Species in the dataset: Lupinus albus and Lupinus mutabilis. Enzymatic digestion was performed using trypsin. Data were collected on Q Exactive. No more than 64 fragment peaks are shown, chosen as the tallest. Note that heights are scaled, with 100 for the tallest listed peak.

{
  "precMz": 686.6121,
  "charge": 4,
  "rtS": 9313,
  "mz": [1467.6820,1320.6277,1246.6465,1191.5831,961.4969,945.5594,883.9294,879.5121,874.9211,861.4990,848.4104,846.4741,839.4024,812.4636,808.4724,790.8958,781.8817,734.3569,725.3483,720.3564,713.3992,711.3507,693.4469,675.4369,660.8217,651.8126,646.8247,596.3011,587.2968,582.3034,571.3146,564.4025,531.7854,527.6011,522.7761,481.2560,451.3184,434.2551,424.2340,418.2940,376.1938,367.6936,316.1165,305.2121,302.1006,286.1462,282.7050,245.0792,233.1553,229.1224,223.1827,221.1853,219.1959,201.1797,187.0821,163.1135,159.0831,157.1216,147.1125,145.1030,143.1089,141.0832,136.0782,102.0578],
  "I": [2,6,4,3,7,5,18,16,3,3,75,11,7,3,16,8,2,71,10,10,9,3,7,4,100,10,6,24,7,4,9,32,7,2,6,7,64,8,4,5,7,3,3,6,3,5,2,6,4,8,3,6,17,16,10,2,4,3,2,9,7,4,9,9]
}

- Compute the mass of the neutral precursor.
  From (m/z − 1.00728) × 4 we get 2742.419 Da.

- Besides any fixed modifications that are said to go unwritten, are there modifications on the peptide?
  Yes, it is modified: an iTRAQ 8-plex tag on the N-terminus and an iTRAQ 8-plex tag on K18.

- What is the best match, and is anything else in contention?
  (+304.21)-EHYLNTEEFIDAVANELK(+304.21) [high, 99%]

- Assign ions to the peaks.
  136.0782 imm(Y), 282.7050 y2^2, 305.2121 cleaved tag, 367.6936 b3^2, 424.2340 b4^2, 434.2551 b1, 451.3184 y1, 481.2560 b5^2, 522.7761 b6-18^2, 564.4025 y2, 571.3146 b2, 587.2968 b7-18^2, 596.3011 b7^2, 651.8126 b8-18^2, 660.8217 b8^2, 675.4369 y3-18, 693.4469 y3, 725.3483 b9-18^2, 734.3569 b9^2, 790.8958 b10^2, 839.4024 b11-18^2, 848.4104 b11^2, 861.4990 y5-17, 874.9211 b12-18^2, 883.9294 b12^2, 961.4969 b5, 1320.6277 b8

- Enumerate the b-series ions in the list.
  b1, b2, b3, b4, b5, b7, b8, b9, b10, b11 and b12.